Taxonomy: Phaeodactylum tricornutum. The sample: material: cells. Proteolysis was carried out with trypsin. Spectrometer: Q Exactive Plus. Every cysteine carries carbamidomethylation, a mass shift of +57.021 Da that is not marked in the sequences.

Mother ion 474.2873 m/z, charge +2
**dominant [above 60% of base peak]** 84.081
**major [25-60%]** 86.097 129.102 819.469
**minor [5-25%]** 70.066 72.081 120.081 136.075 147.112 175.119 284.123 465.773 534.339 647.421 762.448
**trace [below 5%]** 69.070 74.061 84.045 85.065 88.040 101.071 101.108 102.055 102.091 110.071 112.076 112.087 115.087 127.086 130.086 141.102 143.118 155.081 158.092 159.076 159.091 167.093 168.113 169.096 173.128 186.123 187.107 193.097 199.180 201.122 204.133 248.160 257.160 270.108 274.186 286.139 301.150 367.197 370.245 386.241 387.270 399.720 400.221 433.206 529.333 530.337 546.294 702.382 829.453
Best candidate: KGDLFLVR, probability 0.99
PTMs: none | Theoretical neutral mass: 946.5600 Da | Precursor error: +0.0 ppm | Intensity explained: 66% | Cleavages seen: 7 of 7 | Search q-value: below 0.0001 | Protein: Cell division cycle protein 48 (hCdc48, B5Y3R0) | Residues: 146-153 | Organism: Phaeodactylum tricornutum | Order taken from the database: none
Annotation: 175.119 y1+, 274.186 y2+, 387.270 y3+, 534.339 y4+, 647.421 y5+, 762.448 y6+, 819.469 y7+, 186.123 b2+, 301.150 b3+, 158.092 y1-NH3+, 257.160 y2-NH3+, 370.245 y3-NH3+, 168.113 b2-H2O+, 169.096 b2-NH3+, 284.123 b3-NH3+, 101.108 a1+, 465.773 prec-NH3++, 286.139 internal-GDL, 433.206 internal-GDLF, 72.081 imm V, 84.081 imm K-NH3, 86.097 imm L/I, 88.040 imm D, 112.087 imm R-NH3, 120.081 imm F